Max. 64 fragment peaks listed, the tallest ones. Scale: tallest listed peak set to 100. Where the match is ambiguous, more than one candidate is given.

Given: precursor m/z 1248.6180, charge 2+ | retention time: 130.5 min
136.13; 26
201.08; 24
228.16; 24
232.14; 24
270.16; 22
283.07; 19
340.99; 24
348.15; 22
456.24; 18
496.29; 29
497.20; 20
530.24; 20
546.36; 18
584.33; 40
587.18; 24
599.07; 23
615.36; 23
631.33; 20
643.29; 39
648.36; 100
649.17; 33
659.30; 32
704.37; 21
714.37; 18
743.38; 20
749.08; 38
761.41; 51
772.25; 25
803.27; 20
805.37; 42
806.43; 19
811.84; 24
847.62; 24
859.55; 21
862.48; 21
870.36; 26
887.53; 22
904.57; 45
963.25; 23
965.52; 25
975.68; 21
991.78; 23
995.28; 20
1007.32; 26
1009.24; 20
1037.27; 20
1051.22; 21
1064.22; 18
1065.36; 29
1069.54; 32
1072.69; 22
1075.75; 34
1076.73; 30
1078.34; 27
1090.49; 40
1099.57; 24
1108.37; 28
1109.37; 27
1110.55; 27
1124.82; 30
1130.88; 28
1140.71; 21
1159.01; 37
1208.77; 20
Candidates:
1) EALYSAPYDAVILDLTLPGM[Oxidation]DGR (confidence 90%)
Modified residues: oxidation on M20
Matched intensity: 27%
Bond coverage: 8 of 22
Neutral mass: 2495.221 Da
Peak identities:
ion	m/z
Y immonium	136.13
b2	201.08
y2	232.14
b5-H2O	546.36
y6-NH3	631.33
y6	648.36
y6 M+1	649.17
y12++	659.30
a7	704.37
b7-H2O	714.37
y7-H2O	743.38
y7	761.41
y8	862.48
y9	975.68
y10	1090.49

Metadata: Cleavage enzyme: trypsin. Which instrument and fragmentation? Orbitrap Fusion and HCD. MS2 resolution: low (0.5 m/z tolerance).